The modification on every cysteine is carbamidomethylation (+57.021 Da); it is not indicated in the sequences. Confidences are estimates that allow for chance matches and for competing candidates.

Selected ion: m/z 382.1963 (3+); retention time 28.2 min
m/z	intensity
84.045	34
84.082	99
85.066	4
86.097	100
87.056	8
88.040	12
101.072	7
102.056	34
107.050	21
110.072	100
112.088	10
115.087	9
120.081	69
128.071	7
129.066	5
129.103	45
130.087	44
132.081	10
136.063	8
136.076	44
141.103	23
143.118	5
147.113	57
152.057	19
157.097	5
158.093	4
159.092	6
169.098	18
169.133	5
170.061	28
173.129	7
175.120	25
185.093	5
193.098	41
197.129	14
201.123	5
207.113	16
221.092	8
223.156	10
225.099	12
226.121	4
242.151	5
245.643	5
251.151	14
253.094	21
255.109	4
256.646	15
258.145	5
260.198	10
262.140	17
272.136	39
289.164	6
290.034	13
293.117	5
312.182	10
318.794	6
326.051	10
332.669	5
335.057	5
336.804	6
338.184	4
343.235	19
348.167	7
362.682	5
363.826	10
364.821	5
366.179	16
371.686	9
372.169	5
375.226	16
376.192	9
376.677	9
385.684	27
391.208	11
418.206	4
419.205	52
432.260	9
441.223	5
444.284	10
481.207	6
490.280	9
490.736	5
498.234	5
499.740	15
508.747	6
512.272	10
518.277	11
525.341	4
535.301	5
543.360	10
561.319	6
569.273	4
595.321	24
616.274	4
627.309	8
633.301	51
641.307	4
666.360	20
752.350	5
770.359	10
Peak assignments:
* 147.11 = y1
* 262.14 = y2
* 375.23 = y3
* 256.65 = y4 2+
* 627.31 = y5
* 272.14 = b2
* 419.21 = b3
* 518.28 = b4
* 633.30 = b5
* 770.36 = b6
* 385.68 = b6 2+
* 499.74 = b8 2+
* 129.10 = y1-H2O
* 130.09 = y1-NH3
* 255.11 = b2-NH3
* 616.27 = b5-NH3
* 752.35 = b6-H2O
* 376.68 = b6-H2O 2+
* 490.74 = b8-H2O 2+
* 391.21 = a3
* 490.28 = a4
* 376.19 = precursor-H2O 3+
* 223.16 = HL-CO internal
* 225.10 = DH-CO internal
* 251.15 = HL internal
* 253.09 = DH internal
* 366.18 = DHL internal
* 481.21 = DHLD internal
* 84.08 = immonium K-NH3
* 86.10 = immonium L/I
* 88.04 = immonium D
* 110.07 = immonium H
* 112.09 = immonium R-NH3
* 120.08 = immonium F
Possible peptides:
#1 RDFVDHLDK (confidence 99%)
Chemical formula: C50H77N15O16 | Calculated mass: 1143.5673 Da | Protein's organism: Homo sapiens | Measured neutral mass: 1143.567 Da

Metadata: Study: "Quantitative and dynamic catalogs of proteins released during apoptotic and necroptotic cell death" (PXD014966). Species of origin: Homo sapiens. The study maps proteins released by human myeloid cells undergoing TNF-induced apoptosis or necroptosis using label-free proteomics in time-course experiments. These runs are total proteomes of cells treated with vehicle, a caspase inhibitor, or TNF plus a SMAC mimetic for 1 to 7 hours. Experimental condition: time: 3 h; method: label-free. Protein digestion was performed with trypsin. Spectra were acquired by HCD fragmentation.